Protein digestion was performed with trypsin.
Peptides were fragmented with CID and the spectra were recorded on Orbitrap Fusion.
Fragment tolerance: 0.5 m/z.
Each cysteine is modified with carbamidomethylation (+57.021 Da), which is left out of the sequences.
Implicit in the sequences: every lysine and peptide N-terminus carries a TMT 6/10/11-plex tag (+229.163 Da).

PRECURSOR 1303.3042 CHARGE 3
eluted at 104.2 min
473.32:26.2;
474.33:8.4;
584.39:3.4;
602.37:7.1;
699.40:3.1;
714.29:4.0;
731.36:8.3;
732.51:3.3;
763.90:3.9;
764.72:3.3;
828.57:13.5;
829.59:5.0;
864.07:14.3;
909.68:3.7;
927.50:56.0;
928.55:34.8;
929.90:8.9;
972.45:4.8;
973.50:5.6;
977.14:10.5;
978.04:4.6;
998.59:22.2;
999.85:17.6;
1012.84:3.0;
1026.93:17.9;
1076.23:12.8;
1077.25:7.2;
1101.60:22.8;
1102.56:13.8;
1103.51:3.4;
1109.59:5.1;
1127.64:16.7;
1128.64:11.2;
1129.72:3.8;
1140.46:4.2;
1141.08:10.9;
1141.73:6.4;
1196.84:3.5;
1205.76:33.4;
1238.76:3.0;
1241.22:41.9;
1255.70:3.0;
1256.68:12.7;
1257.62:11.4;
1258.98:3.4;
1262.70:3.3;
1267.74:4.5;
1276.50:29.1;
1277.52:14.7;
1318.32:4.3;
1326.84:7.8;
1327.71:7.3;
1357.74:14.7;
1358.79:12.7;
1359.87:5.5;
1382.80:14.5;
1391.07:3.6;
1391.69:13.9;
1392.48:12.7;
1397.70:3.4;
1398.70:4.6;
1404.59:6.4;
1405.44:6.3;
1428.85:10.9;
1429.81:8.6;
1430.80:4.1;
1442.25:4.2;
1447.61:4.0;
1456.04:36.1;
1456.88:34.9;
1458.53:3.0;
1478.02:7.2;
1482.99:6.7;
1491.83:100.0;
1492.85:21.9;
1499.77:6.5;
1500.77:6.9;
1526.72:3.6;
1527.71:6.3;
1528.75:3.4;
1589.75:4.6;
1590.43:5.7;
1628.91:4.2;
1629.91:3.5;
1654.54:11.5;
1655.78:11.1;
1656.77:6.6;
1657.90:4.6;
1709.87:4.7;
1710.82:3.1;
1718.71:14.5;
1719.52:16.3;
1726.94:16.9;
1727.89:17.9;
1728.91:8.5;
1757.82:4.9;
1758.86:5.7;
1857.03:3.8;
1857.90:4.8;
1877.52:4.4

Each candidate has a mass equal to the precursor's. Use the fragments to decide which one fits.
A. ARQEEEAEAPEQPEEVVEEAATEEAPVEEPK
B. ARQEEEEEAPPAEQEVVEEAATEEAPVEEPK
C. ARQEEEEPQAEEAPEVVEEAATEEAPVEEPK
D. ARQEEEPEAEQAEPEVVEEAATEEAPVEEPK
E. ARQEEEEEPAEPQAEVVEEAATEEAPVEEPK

(C)
Matched b and y ion counts: 27 for A, 32 for B, 37 for C, 34 for D and 35 for E.

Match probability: 0.99
Fragment matches:
ion	m/z
y2	473.32
y2 M+1	474.33
y3-H2O	584.39
y3	602.37
b10^2	699.40
y4	731.36
y4 M+1	732.51
b11^2	763.90
b12^2	828.57
b13^2	864.07
y6	927.50
y6 M+1	928.55
b6	972.45
b15^2	977.14
y7	998.59
b16^2	1026.93
b17^2	1076.23
b7	1101.60
b7 M+1	1102.56
y8-H2O	1109.59
y8	1127.64
y8 M+1	1128.64
y9-H2O	1238.76
y9	1256.68
y9 M+1	1257.62
b21^2	1276.50
y10	1357.74
y10 M+1	1358.79
b10	1397.70
y11	1428.85
y11 M+1	1429.81
b24^2	1456.04
y12	1499.77
y12 M+1	1500.77
b11	1526.72
y13	1628.91
y13 M+1	1629.91
b29^2	1718.71
y15	1857.03
y15 M+1	1857.90